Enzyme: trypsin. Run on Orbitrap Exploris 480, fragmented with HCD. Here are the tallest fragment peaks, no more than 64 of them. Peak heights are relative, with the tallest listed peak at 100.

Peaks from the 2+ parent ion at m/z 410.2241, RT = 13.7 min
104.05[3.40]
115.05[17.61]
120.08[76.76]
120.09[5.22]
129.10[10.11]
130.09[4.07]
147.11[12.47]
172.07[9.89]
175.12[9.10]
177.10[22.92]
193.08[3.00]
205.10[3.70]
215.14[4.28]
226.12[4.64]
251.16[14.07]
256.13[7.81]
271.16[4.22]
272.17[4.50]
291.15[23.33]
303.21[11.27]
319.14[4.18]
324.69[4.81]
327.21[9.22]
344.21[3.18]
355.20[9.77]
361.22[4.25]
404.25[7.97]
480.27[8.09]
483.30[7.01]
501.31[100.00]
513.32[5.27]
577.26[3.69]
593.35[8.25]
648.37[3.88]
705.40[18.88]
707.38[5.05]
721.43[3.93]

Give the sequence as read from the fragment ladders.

A neutral mass of 818.434 Da follows from the precursor at m/z 410.2241 with charge 2+.

Reading from the C-terminal end, the y series starts at water plus a proton (19.018):
y1 147.11: +128.09 = K
y 303.21: +156.10 = maybe R, or G + V; order not shown
y 404.25: +101.04 = T
y 501.31: +97.06 = P
y 648.37: +147.06 = F
y 705.40: +57.03 = G
Gap from the last y ion to MH+: 114.04 = maybe N, or G + G

In the b series, reading runs from the N-terminus and begins at a proton (1.007):
b 115.05: +114.04 = maybe N, or G + G
b 172.07: +57.02 = G
b 319.14: +147.07 = F

What the steps support is <gap 114.04>GFPT<gap 156.10>K; they leave the rest open.

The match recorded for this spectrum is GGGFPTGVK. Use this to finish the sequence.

GG accounts for the 114.04 gap (calc. 114.043).
GV accounts for the 156.10 gap (calc. 156.090).
Its calculated mass is 818.429 Da, and the precursor gives 818.434.

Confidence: 99%
Assignments: y1 147.11; y3 303.21; y4 404.25; y5 501.31; y5++ 251.16; y6 648.37; y6++ 324.69; y7 705.40; b2 115.05; b3 172.07; b4 319.14; y1-H2O 129.10; y1-NH3 130.09; y5-H2O 483.30; a4 291.15; internal-GF-CO 177.10; internal-GF 205.10; internal-PTG 256.13; internal-PTGV 355.20; immonium F 120.08